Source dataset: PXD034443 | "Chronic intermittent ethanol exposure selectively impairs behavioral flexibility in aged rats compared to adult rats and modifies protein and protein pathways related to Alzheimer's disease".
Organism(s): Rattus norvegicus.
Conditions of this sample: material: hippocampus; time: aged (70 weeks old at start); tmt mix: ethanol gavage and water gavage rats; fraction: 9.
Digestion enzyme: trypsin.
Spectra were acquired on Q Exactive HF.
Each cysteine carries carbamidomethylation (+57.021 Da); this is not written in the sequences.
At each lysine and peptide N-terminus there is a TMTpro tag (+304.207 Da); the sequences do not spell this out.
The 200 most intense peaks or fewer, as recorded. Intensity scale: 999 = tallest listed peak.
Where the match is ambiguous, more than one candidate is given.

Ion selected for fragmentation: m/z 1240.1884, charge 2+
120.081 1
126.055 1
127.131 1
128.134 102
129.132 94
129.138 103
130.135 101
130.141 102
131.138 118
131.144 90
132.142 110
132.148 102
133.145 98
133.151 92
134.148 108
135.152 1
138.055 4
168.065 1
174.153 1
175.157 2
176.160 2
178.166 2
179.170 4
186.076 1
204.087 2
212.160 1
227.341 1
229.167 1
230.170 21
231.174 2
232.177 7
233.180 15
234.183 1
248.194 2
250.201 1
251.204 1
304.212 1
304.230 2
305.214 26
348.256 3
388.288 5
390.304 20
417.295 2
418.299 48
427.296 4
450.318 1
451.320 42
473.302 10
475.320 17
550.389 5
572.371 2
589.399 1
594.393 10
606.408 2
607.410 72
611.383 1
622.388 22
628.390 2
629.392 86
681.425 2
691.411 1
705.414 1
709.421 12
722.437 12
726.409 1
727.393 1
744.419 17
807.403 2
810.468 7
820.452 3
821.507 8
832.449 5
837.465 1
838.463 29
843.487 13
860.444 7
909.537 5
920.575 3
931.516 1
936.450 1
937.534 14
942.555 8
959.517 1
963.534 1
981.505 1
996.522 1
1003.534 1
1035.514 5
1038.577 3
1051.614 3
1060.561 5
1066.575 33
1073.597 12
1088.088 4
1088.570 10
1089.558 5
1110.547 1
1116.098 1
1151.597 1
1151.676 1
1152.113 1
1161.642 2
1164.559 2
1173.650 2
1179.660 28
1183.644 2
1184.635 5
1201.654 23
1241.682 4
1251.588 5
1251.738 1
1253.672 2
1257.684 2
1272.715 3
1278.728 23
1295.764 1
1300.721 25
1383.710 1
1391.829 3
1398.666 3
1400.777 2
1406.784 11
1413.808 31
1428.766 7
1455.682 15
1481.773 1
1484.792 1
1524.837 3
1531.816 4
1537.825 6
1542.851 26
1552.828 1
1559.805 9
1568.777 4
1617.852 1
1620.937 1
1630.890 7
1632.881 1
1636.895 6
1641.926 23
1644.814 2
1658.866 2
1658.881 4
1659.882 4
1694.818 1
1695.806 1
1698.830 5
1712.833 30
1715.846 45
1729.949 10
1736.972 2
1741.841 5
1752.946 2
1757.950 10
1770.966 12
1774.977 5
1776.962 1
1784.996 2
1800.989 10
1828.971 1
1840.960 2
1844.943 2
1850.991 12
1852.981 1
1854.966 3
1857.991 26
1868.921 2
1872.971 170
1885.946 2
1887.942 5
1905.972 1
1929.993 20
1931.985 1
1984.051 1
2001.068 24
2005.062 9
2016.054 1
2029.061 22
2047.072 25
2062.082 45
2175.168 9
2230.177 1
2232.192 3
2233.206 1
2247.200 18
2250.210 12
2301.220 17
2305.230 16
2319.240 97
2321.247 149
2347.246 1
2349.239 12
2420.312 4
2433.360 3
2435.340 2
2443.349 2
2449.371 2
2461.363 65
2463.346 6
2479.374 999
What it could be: not identified